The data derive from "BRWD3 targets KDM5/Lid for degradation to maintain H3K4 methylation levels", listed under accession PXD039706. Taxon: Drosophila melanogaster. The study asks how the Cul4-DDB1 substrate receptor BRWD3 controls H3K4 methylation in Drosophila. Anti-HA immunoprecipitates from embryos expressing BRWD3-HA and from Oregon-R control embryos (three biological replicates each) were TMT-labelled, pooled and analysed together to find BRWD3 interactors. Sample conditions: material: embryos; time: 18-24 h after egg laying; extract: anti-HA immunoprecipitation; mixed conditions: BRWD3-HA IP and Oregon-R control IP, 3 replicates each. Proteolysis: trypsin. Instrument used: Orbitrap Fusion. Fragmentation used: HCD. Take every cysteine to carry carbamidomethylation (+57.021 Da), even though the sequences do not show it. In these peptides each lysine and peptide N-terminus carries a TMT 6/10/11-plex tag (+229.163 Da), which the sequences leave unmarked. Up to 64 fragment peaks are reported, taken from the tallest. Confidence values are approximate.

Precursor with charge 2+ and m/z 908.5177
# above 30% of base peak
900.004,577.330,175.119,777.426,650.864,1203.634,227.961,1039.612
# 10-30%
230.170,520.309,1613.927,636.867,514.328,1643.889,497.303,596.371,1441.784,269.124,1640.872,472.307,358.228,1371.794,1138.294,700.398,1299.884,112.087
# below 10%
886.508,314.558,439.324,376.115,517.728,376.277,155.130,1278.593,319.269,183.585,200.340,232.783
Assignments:
y1 +R: 175.119
y6: 777.426
y10: 1203.634
b1 +Q: 358.228
b2 +R: 514.328
b7: 1039.612
b7²⁺: 520.309
b8²⁺ +N: 577.330
b9²⁺ +F: 650.864
b10²⁺ +V: 700.398
y12-NH3: 1441.784
b2-NH3: 497.303
b3-NH3: 596.371
precursor-NH3²⁺: 900.004
imm. R-NH3: 112.087
whole tag: 230.170
Potential peptides:
1. QRVPITDNFVIER (confident)
Precursor mass error: +0.2 ppm
Explained intensity: 65%
Bonds covered: 8 of 12
Source protein: Large ribosomal subunit protein uL30 (RpL7, P32100)
Protein positions: 168-180
Organism: Drosophila melanogaster
Observed mass: 1815.021 Da